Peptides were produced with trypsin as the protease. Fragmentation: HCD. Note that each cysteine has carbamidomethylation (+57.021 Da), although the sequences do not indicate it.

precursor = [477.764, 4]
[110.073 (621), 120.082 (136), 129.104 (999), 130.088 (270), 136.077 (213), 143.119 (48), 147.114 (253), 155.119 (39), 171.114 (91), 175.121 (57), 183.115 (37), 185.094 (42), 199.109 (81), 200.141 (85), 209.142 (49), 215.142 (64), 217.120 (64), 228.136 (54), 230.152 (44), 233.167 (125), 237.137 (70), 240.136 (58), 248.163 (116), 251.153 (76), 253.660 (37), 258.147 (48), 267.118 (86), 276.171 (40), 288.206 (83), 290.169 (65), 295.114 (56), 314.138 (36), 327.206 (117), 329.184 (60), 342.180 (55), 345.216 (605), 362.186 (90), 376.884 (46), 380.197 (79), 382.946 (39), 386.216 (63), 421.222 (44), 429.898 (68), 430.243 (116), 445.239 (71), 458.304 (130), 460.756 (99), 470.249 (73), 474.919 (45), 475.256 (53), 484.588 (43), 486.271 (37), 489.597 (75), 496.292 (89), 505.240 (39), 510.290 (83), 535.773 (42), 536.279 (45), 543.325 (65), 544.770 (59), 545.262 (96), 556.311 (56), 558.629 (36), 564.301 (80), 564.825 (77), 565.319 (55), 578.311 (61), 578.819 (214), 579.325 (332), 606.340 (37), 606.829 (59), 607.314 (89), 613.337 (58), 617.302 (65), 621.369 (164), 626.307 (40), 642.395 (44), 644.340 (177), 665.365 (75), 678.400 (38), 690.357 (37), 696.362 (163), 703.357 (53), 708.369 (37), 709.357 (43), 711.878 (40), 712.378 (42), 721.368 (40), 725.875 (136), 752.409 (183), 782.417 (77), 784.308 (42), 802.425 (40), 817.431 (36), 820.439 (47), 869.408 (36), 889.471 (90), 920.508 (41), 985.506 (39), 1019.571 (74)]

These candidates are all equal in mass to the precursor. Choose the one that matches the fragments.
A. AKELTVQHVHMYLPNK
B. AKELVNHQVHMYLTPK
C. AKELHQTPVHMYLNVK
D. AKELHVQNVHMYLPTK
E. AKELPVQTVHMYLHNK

Pick D, AKELHVQNVHMYLPTK.

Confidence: 0.99
Matched peaks:
129.104  y1-H2O
110.073  immonium H
345.216  y3
579.325  b5
130.088  y1-NH3
147.114  y1
578.819  b10++
136.077  immonium Y
752.409  y6
644.340  b11++
621.369  y5
725.875  b12++
458.304  y4
327.206  y3-H2O
248.163  y2
460.756  b8++
545.262  int(HMYL)
171.114  int(PT-CO)
889.471  y7
362.186  int(ELH-H2O)
607.314  y10-NH3++
267.118  int(MY-CO)
200.141  b2
510.290  b9++
199.109  int(PT)
380.197  int(ELH)
782.417  b13++
251.153  int(LH)
489.597  y12+++
665.365  y11++
1019.571  b9
445.239  y7++
237.137  int(HV)
429.898  b11+++
290.169  b5++
386.216  b10+++
329.184  b3
240.136  int(KE-H2O)
295.114  int(MY)
342.180  int(VQN)
228.136  int(VQ)
209.142  int(HV-CO)
258.147  int(KE)
230.152  y2-H2O
920.508  b8
678.400  b6
183.115  b2-NH3